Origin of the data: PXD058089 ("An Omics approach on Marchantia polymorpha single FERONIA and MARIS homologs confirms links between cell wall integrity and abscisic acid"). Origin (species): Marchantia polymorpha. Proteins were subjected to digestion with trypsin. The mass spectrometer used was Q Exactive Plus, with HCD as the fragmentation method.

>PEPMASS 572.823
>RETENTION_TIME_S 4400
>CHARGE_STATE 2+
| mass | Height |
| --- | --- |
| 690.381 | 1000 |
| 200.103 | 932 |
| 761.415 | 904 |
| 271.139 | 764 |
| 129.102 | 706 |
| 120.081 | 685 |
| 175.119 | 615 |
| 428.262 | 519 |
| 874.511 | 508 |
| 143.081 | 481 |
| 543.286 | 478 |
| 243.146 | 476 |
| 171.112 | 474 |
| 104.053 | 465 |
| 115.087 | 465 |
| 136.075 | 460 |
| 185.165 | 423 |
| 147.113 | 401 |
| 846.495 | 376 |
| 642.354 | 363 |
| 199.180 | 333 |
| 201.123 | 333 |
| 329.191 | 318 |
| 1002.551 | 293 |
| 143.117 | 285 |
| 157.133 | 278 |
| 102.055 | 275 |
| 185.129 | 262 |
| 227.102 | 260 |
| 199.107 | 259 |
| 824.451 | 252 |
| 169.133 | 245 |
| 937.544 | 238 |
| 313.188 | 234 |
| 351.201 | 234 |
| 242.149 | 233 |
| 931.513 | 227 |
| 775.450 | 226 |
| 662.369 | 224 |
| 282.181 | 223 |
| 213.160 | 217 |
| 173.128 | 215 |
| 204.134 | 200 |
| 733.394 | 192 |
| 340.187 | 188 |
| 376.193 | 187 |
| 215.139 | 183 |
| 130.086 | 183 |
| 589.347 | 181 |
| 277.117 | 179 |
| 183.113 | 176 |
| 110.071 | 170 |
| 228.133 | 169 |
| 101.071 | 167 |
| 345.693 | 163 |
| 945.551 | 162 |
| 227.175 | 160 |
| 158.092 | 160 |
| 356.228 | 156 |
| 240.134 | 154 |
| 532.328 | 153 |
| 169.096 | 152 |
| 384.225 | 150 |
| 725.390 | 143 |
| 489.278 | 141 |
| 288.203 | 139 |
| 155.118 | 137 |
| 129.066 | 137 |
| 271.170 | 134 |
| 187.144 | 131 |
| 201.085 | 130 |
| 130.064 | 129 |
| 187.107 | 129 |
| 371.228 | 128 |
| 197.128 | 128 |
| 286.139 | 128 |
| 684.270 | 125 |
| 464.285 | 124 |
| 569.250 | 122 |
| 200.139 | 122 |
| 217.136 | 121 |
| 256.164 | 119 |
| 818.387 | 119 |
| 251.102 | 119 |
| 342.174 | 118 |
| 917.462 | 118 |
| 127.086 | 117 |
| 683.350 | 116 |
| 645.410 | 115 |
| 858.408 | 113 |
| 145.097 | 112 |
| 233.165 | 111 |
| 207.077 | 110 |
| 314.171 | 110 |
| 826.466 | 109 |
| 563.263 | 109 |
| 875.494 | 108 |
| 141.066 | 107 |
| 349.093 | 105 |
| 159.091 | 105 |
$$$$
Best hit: AAGAIAPEIFGK - very strong, 99%
Modifications: none; Formula: C53H85N13O15; Calculated monoisotopic mass: 1143.6288 Da; Share of listed intensity explained: 39%; Bond coverage: 9 of 11; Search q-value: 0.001; Protein: Chlorophyll a-b binding protein, chloroplastic (AXG93_948s1250, A0A176VHT1); Location: 117-128; Order taken from the database: P7-E8
Peak annotations:
* 102.06 = Imm-E
* 115.09 = a2
* 120.08 = Imm-F
* 129.10 = y1-H2O
* 130.09 = y1-NH3
* 143.08 = b2
* 147.11 = y1
* 187.11 = y2-NH3
* 200.10 = b3
* 204.13 = y2
* 242.15 = GAI internal
* 243.15 = a4
* 256.16 = AIA internal
* 271.14 = b4
* 282.18 = IAP internal
* 313.19 = AGAI internal
* 340.19 = PEI internal
* 345.69 = y6^2+
* 351.20 = y3
* 356.23 = a5
* 384.23 = b5
* 464.29 = y4
* 690.38 = y6
* 761.42 = y7
* 1002.55 = y10